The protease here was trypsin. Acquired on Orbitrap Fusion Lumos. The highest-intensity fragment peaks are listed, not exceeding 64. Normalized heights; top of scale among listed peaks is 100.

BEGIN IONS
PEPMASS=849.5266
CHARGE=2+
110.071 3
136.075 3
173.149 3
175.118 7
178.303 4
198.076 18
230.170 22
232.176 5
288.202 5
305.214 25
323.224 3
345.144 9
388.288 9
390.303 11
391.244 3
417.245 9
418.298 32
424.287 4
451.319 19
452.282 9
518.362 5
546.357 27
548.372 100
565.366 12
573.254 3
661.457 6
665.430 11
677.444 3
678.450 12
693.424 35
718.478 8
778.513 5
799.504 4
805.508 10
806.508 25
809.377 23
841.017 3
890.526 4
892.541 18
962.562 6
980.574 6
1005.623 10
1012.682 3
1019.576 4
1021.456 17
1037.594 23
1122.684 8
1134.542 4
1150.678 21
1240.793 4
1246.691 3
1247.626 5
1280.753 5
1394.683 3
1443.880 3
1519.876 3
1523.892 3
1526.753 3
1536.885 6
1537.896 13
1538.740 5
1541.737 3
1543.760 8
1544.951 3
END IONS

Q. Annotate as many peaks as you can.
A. 451.319 -> y1; 548.372 -> y2; 661.457 -> y3; 718.478 -> y4; 805.508 -> y5; 892.541 -> y6; 1005.623 -> y7; 1280.753 -> y9; 418.298 -> b1; 546.357 -> b2; 693.424 -> b3; 806.508 -> b4; 980.574 -> b6; 1037.594 -> b7; 1150.678 -> b8; 962.562 -> b6-H2O; 1019.576 -> b7-H2O; 390.303 -> a1; 518.362 -> a2; 665.430 -> a3; 778.513 -> a4; 1122.684 -> a8; 841.017 -> precursor-NH3 2+; 305.214 -> intact tag

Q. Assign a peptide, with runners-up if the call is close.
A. (tmtpro)-LQFISSGLPK(tmtpro)
Match probability: 0.99
Could also be: n/a